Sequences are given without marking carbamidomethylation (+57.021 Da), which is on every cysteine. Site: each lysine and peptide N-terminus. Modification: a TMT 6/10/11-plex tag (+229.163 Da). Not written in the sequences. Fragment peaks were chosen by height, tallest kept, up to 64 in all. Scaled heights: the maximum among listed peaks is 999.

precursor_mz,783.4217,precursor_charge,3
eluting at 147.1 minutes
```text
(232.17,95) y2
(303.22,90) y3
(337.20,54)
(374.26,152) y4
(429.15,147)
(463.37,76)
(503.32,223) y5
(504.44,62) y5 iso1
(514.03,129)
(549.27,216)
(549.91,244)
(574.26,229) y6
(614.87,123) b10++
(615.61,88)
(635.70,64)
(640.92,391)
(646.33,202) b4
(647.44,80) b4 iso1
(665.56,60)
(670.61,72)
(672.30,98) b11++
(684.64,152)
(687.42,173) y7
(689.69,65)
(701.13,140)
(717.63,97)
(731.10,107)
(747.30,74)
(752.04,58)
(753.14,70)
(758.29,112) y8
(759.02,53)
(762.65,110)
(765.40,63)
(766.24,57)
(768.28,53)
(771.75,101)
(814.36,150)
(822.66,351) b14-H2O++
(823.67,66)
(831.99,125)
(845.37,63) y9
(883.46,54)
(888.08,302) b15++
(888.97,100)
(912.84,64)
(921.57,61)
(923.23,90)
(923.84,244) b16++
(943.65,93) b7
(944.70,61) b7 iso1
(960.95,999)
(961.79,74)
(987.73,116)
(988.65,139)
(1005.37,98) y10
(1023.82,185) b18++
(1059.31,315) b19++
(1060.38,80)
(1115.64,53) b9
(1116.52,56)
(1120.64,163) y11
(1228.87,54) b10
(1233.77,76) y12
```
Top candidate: VGFIPTVTAIDCSAIAEAAGR - near certain
Mods: only the fixed ones; Elemental formula: C100[13C]4H171N26[15N]O32S; Intensity explained: 43%; Bonds covered: 13 of 20; Measured neutral mass: 2347.243 Da; Specificity: one end was not made by the enzyme; Order taken from the database: V1-I4, P5-V7, T8-A9, G20-R21

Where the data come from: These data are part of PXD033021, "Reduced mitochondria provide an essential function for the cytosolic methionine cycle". The sample comes from Paratrimastix pyriformis. Sample conditions: material: cells; tmt channels: differential centrifugation subcellular fractions (LOPIT). Protein cleavage by trypsin. Instrument: Orbitrap Fusion; fragmentation: CID. Fragments were measured at unit resolution, so match them within 0.5 m/z.